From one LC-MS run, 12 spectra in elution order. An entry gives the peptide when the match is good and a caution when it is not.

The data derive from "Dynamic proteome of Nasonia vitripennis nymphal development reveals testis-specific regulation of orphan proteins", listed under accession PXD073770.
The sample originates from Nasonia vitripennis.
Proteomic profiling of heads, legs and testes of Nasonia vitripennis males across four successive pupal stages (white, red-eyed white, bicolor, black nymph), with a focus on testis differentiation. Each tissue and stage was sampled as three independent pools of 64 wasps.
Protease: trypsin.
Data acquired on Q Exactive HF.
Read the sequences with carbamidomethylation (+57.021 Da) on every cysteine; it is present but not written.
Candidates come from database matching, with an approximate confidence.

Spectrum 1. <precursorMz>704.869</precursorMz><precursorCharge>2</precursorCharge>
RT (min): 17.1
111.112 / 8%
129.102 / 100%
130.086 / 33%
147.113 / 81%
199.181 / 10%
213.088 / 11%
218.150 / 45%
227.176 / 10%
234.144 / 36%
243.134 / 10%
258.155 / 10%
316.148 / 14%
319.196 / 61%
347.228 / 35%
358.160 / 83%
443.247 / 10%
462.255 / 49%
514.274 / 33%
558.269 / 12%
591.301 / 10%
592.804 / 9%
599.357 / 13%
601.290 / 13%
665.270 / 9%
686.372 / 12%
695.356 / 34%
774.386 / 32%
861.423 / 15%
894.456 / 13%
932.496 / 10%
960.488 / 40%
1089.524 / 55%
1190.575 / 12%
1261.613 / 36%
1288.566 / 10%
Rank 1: TRQQPYSVETAK with an M+1 precursor (confident, 99%)
Backbone bonds with an ion: 8 of 11 | Organism: Nasonia vitripennis
Fragment assignments:
111.112 / 8% [none]
129.102 / 100% [y1-H2O]
130.086 / 33% [y1-NH3]
147.113 / 81% [y1]
199.181 / 10% [none]
213.088 / 11% [none]
218.150 / 45% [y2]
227.176 / 10% [none]
234.144 / 36% [none]
243.134 / 10% [none]
258.155 / 10% [b2]
316.148 / 14% [int. SVE]
319.196 / 61% [y3]
347.228 / 35% [none]
358.160 / 83% [none]
443.247 / 10% [none]
462.255 / 49% [none]
514.274 / 33% [b4]
558.269 / 12% [none]
591.301 / 10% [none]
592.804 / 9% [none]
599.357 / 13% [none]
601.290 / 13% [none]
665.270 / 9% [none]
686.372 / 12% [none]
695.356 / 34% [precursor-H2O++]
774.386 / 32% [b6]
861.423 / 15% [b7]
894.456 / 13% [y8]
932.496 / 10% [a8]
960.488 / 40% [b8]
1089.524 / 55% [b9]
1190.575 / 12% [b10]
1261.613 / 36% [b11]
1288.566 / 10% [none]

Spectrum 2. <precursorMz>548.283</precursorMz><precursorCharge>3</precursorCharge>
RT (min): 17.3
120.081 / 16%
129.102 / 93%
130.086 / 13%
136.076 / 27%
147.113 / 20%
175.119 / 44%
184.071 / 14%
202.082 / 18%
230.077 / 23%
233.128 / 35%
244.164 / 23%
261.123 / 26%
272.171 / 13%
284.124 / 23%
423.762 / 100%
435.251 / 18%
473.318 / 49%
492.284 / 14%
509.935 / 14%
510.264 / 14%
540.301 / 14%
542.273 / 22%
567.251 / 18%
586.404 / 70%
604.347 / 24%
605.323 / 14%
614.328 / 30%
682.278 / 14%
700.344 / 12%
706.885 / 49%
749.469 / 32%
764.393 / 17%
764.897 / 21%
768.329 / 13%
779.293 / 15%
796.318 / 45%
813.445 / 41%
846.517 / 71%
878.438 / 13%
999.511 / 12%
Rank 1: NDGKEDHPYLAVKR with an M+1 precursor (confident, 99%)
Backbone bonds with an ion: 9 of 13 | Organism: Nasonia vitripennis
Fragment assignments:
120.081 / 16% [none]
129.102 / 93% [none]
130.086 / 13% [none]
136.076 / 27% [imm Y]
147.113 / 20% [none]
175.119 / 44% [y1]
184.071 / 14% [none]
202.082 / 18% [a2]
230.077 / 23% [b2]
233.128 / 35% [int. PY-CO]
244.164 / 23% [none]
261.123 / 26% [int. PY]
272.171 / 13% [none]
284.124 / 23% [none]
423.762 / 100% [y7++]
435.251 / 18% [none]
473.318 / 49% [y4]
492.284 / 14% [y8++]
509.935 / 14% [y13+++]
510.264 / 14% [none]
540.301 / 14% [none]
542.273 / 22% [precursor-NH3+++]
567.251 / 18% [none]
586.404 / 70% [y5]
604.347 / 24% [none]
605.323 / 14% [y10-H2O++]
614.328 / 30% [y10++]
682.278 / 14% [none]
700.344 / 12% [none]
706.885 / 49% [y12++]
749.469 / 32% [y6]
764.393 / 17% [y13++]
764.897 / 21% [y13++ 13C]
768.329 / 13% [a7]
779.293 / 15% [b7-NH3]
796.318 / 45% [b7]
813.445 / 41% [none]
846.517 / 71% [y7]
878.438 / 13% [none]
999.511 / 12% [none]

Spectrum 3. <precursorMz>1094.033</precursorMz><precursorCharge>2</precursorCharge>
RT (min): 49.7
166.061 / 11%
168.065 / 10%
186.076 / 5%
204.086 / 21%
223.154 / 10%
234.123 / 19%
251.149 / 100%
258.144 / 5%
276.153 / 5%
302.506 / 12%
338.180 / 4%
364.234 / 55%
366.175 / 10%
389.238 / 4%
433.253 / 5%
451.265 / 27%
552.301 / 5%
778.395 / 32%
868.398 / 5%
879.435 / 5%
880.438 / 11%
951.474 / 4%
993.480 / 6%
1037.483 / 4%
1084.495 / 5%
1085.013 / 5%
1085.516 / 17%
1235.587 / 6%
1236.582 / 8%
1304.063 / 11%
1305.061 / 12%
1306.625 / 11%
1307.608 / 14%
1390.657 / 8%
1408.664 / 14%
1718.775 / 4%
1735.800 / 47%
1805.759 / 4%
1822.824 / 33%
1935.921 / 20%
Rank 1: LHISPSNMANQNTPEYLEK with an M+1 precursor (confident, 99%)
Backbone bonds with an ion: 11 of 18 | Organism: Nasonia vitripennis
Fragment assignments:
166.061 / 11% [none]
168.065 / 10% [none]
186.076 / 5% [none]
204.086 / 21% [none]
223.154 / 10% [a2]
234.123 / 19% [none]
251.149 / 100% [b2]
258.144 / 5% [y2-H2O]
276.153 / 5% [y2]
302.506 / 12% [none]
338.180 / 4% [int. HIS]
364.234 / 55% [b3]
366.175 / 10% [none]
389.238 / 4% [y3]
433.253 / 5% [b4-H2O]
451.265 / 27% [b4]
552.301 / 5% [y4]
778.395 / 32% [y6]
868.398 / 5% [y15++]
879.435 / 5% [y7]
880.438 / 11% [b8]
951.474 / 4% [b9]
993.480 / 6% [y8]
1037.483 / 4% [none]
1084.495 / 5% [none]
1085.013 / 5% [precursor-NH3++]
1085.516 / 17% [precursor-NH3++ 13C]
1235.587 / 6% [y10]
1236.582 / 8% [y10 13C]
1304.063 / 11% [none]
1305.061 / 12% [none]
1306.625 / 11% [y11]
1307.608 / 14% [b12]
1390.657 / 8% [b13-H2O]
1408.664 / 14% [b13]
1718.775 / 4% [y15-NH3]
1735.800 / 47% [y15]
1805.759 / 4% [none]
1822.824 / 33% [y16]
1935.921 / 20% [y17]

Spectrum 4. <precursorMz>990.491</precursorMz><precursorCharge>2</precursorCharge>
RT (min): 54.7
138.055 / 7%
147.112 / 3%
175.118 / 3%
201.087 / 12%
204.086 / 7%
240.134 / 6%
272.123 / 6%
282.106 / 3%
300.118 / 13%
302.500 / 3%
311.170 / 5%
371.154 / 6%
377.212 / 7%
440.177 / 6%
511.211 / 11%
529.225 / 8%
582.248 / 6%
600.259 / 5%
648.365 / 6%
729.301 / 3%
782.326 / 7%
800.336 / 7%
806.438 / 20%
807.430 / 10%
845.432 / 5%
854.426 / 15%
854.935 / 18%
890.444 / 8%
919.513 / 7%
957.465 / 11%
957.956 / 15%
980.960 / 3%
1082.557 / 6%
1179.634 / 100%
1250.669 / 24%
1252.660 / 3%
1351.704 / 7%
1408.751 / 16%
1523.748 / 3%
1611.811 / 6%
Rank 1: AEAPSDGTAPYISATAVTTR with an M+1 precursor (confident, 99%)
Backbone bonds with an ion: 12 of 19
Fragment assignments:
138.055 / 7% [none]
147.112 / 3% [none]
175.118 / 3% [y1]
201.087 / 12% [b2]
204.086 / 7% [none]
240.134 / 6% [none]
272.123 / 6% [b3]
282.106 / 3% [int. PSD-H2O]
300.118 / 13% [int. PSD]
302.500 / 3% [none]
311.170 / 5% [none]
371.154 / 6% [int. APSD]
377.212 / 7% [y3]
440.177 / 6% [none]
511.211 / 11% [none]
529.225 / 8% [int. PSDGTA]
582.248 / 6% [none]
600.259 / 5% [none]
648.365 / 6% [y6]
729.301 / 3% [b8]
782.326 / 7% [b9-H2O]
800.336 / 7% [b9]
806.438 / 20% [y8]
807.430 / 10% [none]
845.432 / 5% [y17-H2O++]
854.426 / 15% [y17++]
854.935 / 18% [y17++ 13C]
890.444 / 8% [none]
919.513 / 7% [y9]
957.465 / 11% [none]
957.956 / 15% [none]
980.960 / 3% [none]
1082.557 / 6% [none]
1179.634 / 100% [y11]
1250.669 / 24% [y12]
1252.660 / 3% [none]
1351.704 / 7% [y13]
1408.751 / 16% [y14]
1523.748 / 3% [y15]
1611.811 / 6% [none]

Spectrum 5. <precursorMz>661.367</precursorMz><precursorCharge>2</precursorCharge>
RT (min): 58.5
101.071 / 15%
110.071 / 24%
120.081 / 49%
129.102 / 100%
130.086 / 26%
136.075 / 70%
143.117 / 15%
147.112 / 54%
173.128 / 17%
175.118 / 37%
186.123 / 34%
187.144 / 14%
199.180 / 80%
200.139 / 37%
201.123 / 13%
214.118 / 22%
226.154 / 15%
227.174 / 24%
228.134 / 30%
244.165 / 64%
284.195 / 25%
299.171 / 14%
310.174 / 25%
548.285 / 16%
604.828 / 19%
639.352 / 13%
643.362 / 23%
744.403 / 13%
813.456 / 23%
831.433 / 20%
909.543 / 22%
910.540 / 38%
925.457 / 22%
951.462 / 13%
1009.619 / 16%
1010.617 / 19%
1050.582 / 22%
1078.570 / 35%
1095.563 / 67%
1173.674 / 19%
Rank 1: IIGIEGTAISTPK with a sodium ion in place of a proton (+21.982 Da) (unlocalised) (fairly confident, 90%)
Organism: Nasonia vitripennis
Fragment assignments:
101.071 / 15% [none]
110.071 / 24% [none]
120.081 / 49% [none]
129.102 / 100% [y1-H2O]
130.086 / 26% [y1-NH3]
136.075 / 70% [none]
143.117 / 15% [none]
147.112 / 54% [y1]
173.128 / 17% [none]
175.118 / 37% [none]
186.123 / 34% [none]
187.144 / 14% [none]
199.180 / 80% [a2]
200.139 / 37% [none]
201.123 / 13% [none]
214.118 / 22% [none]
226.154 / 15% [y2-H2O]
227.174 / 24% [b2]
228.134 / 30% [none]
244.165 / 64% [y2]
284.195 / 25% [b3]
299.171 / 14% [none]
310.174 / 25% [none]
548.285 / 16% [y11++]
604.828 / 19% [y12++]
639.352 / 13% [none]
643.362 / 23% [none]
744.403 / 13% [none]
813.456 / 23% [none]
831.433 / 20% [none]
909.543 / 22% [none]
910.540 / 38% [none]
925.457 / 22% [y9]
951.462 / 13% [none]
1009.619 / 16% [none]
1010.617 / 19% [none]
1050.582 / 22% [a11]
1078.570 / 35% [b11]
1095.563 / 67% [y11]
1173.674 / 19% [none]

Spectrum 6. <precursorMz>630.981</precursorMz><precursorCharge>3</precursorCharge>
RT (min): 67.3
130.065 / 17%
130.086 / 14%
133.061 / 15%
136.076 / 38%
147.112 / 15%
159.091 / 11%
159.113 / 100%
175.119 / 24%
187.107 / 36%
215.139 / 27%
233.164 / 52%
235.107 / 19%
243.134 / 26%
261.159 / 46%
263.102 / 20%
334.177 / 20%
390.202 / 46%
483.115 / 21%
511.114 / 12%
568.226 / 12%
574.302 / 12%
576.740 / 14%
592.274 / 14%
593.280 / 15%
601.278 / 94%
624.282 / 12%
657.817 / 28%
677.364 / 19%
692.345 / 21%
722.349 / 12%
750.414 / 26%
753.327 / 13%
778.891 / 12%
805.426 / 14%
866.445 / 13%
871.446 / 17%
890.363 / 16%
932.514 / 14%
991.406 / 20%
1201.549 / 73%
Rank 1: SVFLEIPLTHETECSK with an M+1 precursor (confident, 99%)
Backbone bonds with an ion: 8 of 15
Fragment assignments:
130.065 / 17% [none]
130.086 / 14% [y1-NH3]
133.061 / 15% [none]
136.076 / 38% [none]
147.112 / 15% [y1]
159.091 / 11% [none]
159.113 / 100% [a2]
175.119 / 24% [none]
187.107 / 36% [b2]
215.139 / 27% [int. LT]
233.164 / 52% [int. FL-CO]
235.107 / 19% [none]
243.134 / 26% [int. LE]
261.159 / 46% [int. FL]
263.102 / 20% [none]
334.177 / 20% [b3]
390.202 / 46% [int. FLE]
483.115 / 21% [none]
511.114 / 12% [none]
568.226 / 12% [none]
574.302 / 12% [none]
576.740 / 14% [none]
592.274 / 14% [y10-H2O++]
593.280 / 15% [none]
601.278 / 94% [y10++]
624.282 / 12% [none]
657.817 / 28% [y11++]
677.364 / 19% [none]
692.345 / 21% [none]
722.349 / 12% [y12++]
750.414 / 26% [none]
753.327 / 13% [none]
778.891 / 12% [y13++]
805.426 / 14% [none]
866.445 / 13% [none]
871.446 / 17% [none]
890.363 / 16% [y7]
932.514 / 14% [none]
991.406 / 20% [y8]
1201.549 / 73% [y10]

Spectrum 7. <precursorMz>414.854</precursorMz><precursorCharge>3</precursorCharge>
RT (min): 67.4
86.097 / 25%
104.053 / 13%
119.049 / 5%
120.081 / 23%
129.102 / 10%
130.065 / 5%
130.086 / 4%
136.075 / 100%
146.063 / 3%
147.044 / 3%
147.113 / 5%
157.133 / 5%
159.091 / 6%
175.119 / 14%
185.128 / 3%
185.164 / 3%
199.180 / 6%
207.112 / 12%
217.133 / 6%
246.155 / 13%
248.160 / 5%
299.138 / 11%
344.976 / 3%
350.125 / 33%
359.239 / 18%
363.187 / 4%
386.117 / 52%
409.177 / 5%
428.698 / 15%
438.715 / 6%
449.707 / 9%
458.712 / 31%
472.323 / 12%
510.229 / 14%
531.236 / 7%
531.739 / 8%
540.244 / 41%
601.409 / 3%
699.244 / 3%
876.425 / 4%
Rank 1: YYGAYDLLAR and a calcium ion in place of two protons (+37.947 Da), position not fixed by the fragments (fairly confident, 90%)
Fragment assignments:
86.097 / 25% [imm L/I]
104.053 / 13% [none]
119.049 / 5% [none]
120.081 / 23% [none]
129.102 / 10% [none]
130.065 / 5% [none]
130.086 / 4% [none]
136.075 / 100% [imm Y]
146.063 / 3% [none]
147.044 / 3% [none]
147.113 / 5% [none]
157.133 / 5% [int. LA-CO]
159.091 / 6% [none]
175.119 / 14% [y1]
185.128 / 3% [int. LA]
185.164 / 3% [none]
199.180 / 6% [none]
207.112 / 12% [none]
217.133 / 6% [none]
246.155 / 13% [y2]
248.160 / 5% [none]
299.138 / 11% [a2]
344.976 / 3% [none]
350.125 / 33% [none]
359.239 / 18% [y3]
363.187 / 4% [none]
386.117 / 52% [none]
409.177 / 5% [precursor-NH3+++]
428.698 / 15% [none]
438.715 / 6% [none]
449.707 / 9% [y8-H2O++]
458.712 / 31% [y8++]
472.323 / 12% [y4]
510.229 / 14% [none]
531.236 / 7% [y9-H2O++]
531.739 / 8% [y9-H2O++ 13C]
540.244 / 41% [y9++]
601.409 / 3% [none]
699.244 / 3% [none]
876.425 / 4% [none]

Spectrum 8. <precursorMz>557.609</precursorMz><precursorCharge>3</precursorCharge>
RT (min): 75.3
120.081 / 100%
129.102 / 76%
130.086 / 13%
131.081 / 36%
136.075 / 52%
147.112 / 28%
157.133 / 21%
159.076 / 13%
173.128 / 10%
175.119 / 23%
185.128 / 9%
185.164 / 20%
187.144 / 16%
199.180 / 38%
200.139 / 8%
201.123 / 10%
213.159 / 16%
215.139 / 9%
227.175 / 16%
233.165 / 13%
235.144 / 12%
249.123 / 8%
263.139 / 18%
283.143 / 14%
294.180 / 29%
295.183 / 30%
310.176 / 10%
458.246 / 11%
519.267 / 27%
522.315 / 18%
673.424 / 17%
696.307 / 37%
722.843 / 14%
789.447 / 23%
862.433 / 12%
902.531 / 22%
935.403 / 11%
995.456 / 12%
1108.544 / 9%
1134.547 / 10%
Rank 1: EIESATEGAYTTRGGK with an M+1 precursor (doubtful, 35%) or AWAASRCGLRACYK with an M+1 precursor (doubtful, 15%) or another sequence or form (tentative, 50%)
More than one peptide fits the precursor and some of the fragments.
Fragment assignments (best match):
120.081 / 100% [none]
129.102 / 76% [y1-H2O]
130.086 / 13% [y1-NH3]
131.081 / 36% [y3++]
136.075 / 52% [imm Y]
147.112 / 28% [y1]
157.133 / 21% [none]
159.076 / 13% [none]
173.128 / 10% [none]
175.119 / 23% [none]
185.128 / 9% [none]
185.164 / 20% [none]
187.144 / 16% [none]
199.180 / 38% [none]
200.139 / 8% [none]
201.123 / 10% [none]
213.159 / 16% [none]
215.139 / 9% [a2]
227.175 / 16% [none]
233.165 / 13% [none]
235.144 / 12% [none]
249.123 / 8% [none]
263.139 / 18% [none]
283.143 / 14% [none]
294.180 / 29% [none]
295.183 / 30% [none]
310.176 / 10% [y6++]
458.246 / 11% [none]
519.267 / 27% [none]
522.315 / 18% [none]
673.424 / 17% [none]
696.307 / 37% [none]
722.843 / 14% [none]
789.447 / 23% [none]
862.433 / 12% [none]
902.531 / 22% [none]
935.403 / 11% [none]
995.456 / 12% [none]
1108.544 / 9% [none]
1134.547 / 10% [none]

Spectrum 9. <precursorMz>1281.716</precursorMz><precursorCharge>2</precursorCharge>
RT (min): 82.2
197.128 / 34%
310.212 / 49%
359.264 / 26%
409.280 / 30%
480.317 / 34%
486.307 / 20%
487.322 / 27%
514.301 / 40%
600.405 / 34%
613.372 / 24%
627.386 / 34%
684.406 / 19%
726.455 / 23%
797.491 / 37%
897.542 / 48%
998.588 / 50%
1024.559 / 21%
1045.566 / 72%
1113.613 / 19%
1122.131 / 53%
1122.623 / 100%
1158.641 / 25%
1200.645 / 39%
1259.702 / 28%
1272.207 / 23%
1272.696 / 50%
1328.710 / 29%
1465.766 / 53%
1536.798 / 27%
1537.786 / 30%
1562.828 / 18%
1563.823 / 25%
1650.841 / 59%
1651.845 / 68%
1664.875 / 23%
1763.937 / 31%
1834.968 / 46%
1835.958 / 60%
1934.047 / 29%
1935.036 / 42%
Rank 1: FGIPVIVAINAHQSDTPAELQLVK with an M+2 precursor (fairly confident, 95%)
Backbone bonds with an ion: 16 of 23
Fragment assignments:
197.128 / 34% [int. PV]
310.212 / 49% [int. IPV]
359.264 / 26% [y3]
409.280 / 30% [int. PVIV]
480.317 / 34% [int. PVIVA]
486.307 / 20% [a5]
487.322 / 27% [y4]
514.301 / 40% [b5]
600.405 / 34% [y5]
613.372 / 24% [none]
627.386 / 34% [b6]
684.406 / 19% [none]
726.455 / 23% [b7]
797.491 / 37% [b8]
897.542 / 48% [y8]
998.588 / 50% [y9]
1024.559 / 21% [none]
1045.566 / 72% [none]
1113.613 / 19% [y10]
1122.131 / 53% [y21++]
1122.623 / 100% [y21++ 13C]
1158.641 / 25% [none]
1200.645 / 39% [y11]
1259.702 / 28% [none]
1272.207 / 23% [precursor-NH3++]
1272.696 / 50% [none]
1328.710 / 29% [y12]
1465.766 / 53% [y13]
1536.798 / 27% [y14]
1537.786 / 30% [none]
1562.828 / 18% [b15]
1563.823 / 25% [b15 13C]
1650.841 / 59% [y15]
1651.845 / 68% [y15 13C]
1664.875 / 23% [none]
1763.937 / 31% [y16]
1834.968 / 46% [y17]
1835.958 / 60% [y17 13C]
1934.047 / 29% [y18]
1935.036 / 42% [y18 13C]

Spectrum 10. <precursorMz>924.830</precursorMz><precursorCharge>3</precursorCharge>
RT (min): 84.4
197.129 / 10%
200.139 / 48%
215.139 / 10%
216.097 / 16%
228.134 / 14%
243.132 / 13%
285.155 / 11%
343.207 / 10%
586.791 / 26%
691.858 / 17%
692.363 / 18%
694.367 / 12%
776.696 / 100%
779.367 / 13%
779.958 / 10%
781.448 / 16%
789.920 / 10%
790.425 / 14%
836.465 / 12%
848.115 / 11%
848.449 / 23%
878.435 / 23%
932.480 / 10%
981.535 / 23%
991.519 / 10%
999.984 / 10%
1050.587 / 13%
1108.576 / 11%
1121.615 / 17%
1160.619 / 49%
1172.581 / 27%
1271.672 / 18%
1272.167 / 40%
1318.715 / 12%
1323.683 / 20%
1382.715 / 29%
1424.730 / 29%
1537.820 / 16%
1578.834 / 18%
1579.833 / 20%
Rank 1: NIPGGHNLFVQDKEVATLVENLFSK with an M+3 precursor (tentative, 55%) or another sequence or form (tentative, 45%)
Fragment assignments:
197.129 / 10% [none]
200.139 / 48% [a2]
215.139 / 10% [none]
216.097 / 16% [none]
228.134 / 14% [b2]
243.132 / 13% [none]
285.155 / 11% [none]
343.207 / 10% [none]
586.791 / 26% [none]
691.858 / 17% [none]
692.363 / 18% [none]
694.367 / 12% [none]
776.696 / 100% [none]
779.367 / 13% [none]
779.958 / 10% [none]
781.448 / 16% [none]
789.920 / 10% [none]
790.425 / 14% [none]
836.465 / 12% [y7]
848.115 / 11% [y23+++]
848.449 / 23% [y23+++ 13C]
878.435 / 23% [none]
932.480 / 10% [b9-H2O]
981.535 / 23% [none]
991.519 / 10% [none]
999.984 / 10% [none]
1050.587 / 13% [y9]
1108.576 / 11% [none]
1121.615 / 17% [y10]
1160.619 / 49% [none]
1172.581 / 27% [none]
1271.672 / 18% [y23++]
1272.167 / 40% [y23++ 13C]
1318.715 / 12% [none]
1323.683 / 20% [none]
1382.715 / 29% [none]
1424.730 / 29% [none]
1537.820 / 16% [none]
1578.834 / 18% [none]
1579.833 / 20% [none]

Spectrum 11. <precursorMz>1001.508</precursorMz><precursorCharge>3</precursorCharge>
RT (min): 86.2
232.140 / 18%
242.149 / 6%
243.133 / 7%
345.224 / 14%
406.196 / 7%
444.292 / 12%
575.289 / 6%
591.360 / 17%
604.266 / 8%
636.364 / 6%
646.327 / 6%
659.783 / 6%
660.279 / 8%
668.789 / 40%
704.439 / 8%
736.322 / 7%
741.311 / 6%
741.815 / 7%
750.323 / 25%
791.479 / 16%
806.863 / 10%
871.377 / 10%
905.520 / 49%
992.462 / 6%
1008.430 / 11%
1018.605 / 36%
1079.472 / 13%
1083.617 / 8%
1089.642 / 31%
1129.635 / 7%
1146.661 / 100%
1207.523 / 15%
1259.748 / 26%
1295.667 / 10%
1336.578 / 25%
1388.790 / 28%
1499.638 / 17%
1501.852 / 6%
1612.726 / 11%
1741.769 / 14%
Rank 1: NSGSFTREEAQEYIEIGAINSLFVLGR with an M+2 precursor (confident, 99%)
Backbone bonds with an ion: 17 of 26 | Organism: Nasonia vitripennis
Fragment assignments:
232.140 / 18% [y2]
242.149 / 6% [int. IGA]
243.133 / 7% [int. IE]
345.224 / 14% [y3]
406.196 / 7% [int. EYI]
444.292 / 12% [y4]
575.289 / 6% [none]
591.360 / 17% [y5]
604.266 / 8% [b11++]
636.364 / 6% [none]
646.327 / 6% [none]
659.783 / 6% [b12-H2O++]
660.279 / 8% [b12-NH3++]
668.789 / 40% [b12++]
704.439 / 8% [y6]
736.322 / 7% [none]
741.311 / 6% [b13-H2O++]
741.815 / 7% [b13-NH3++]
750.323 / 25% [b13++]
791.479 / 16% [y7]
806.863 / 10% [b14++]
871.377 / 10% [b15++]
905.520 / 49% [y8]
992.462 / 6% [none]
1008.430 / 11% [b9]
1018.605 / 36% [y9]
1079.472 / 13% [b10]
1083.617 / 8% [none]
1089.642 / 31% [y10]
1129.635 / 7% [y11-NH3]
1146.661 / 100% [y11]
1207.523 / 15% [b11]
1259.748 / 26% [y12]
1295.667 / 10% [none]
1336.578 / 25% [b12]
1388.790 / 28% [y13]
1499.638 / 17% [b13]
1501.852 / 6% [y14]
1612.726 / 11% [b14]
1741.769 / 14% [b15]

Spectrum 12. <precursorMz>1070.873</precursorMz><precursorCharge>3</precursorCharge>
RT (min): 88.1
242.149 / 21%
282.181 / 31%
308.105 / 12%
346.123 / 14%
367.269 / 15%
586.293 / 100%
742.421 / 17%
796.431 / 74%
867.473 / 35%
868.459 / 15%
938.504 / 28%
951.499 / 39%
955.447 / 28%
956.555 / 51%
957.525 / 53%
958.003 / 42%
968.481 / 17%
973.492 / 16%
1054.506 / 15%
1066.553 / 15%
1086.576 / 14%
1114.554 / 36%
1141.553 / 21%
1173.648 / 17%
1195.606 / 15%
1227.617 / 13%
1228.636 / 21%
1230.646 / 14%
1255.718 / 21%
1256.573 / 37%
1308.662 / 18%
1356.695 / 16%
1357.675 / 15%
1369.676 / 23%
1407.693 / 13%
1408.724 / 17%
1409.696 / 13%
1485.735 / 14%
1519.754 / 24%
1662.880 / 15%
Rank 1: FCSLTPSTTTALFFEVVNQQAAPIPQEGR with an M+1 precursor (leaning, 80%) or FCSLTPSTTTALFFEVVNQ[Deamidated]QAAPIPQEGR (doubtful, 5%)
Deamidation and a 13C precursor both add about 1 Da.
Organism: Nasonia vitripennis
Fragment assignments (best match):
242.149 / 21% [none]
282.181 / 31% [int. API]
308.105 / 12% [b2]
346.123 / 14% [none]
367.269 / 15% [none]
586.293 / 100% [y5]
742.421 / 17% [none]
796.431 / 74% [y7]
867.473 / 35% [y8]
868.459 / 15% [none]
938.504 / 28% [y9]
951.499 / 39% [none]
955.447 / 28% [none]
956.555 / 51% [none]
957.525 / 53% [none]
958.003 / 42% [none]
968.481 / 17% [none]
973.492 / 16% [none]
1054.506 / 15% [none]
1066.553 / 15% [y10]
1086.576 / 14% [none]
1114.554 / 36% [none]
1141.553 / 21% [none]
1173.648 / 17% [none]
1195.606 / 15% [none]
1227.617 / 13% [none]
1228.636 / 21% [none]
1230.646 / 14% [none]
1255.718 / 21% [none]
1256.573 / 37% [none]
1308.662 / 18% [y12]
1356.695 / 16% [none]
1357.675 / 15% [none]
1369.676 / 23% [none]
1407.693 / 13% [none]
1408.724 / 17% [none]
1409.696 / 13% [none]
1485.735 / 14% [none]
1519.754 / 24% [none]
1662.880 / 15% [none]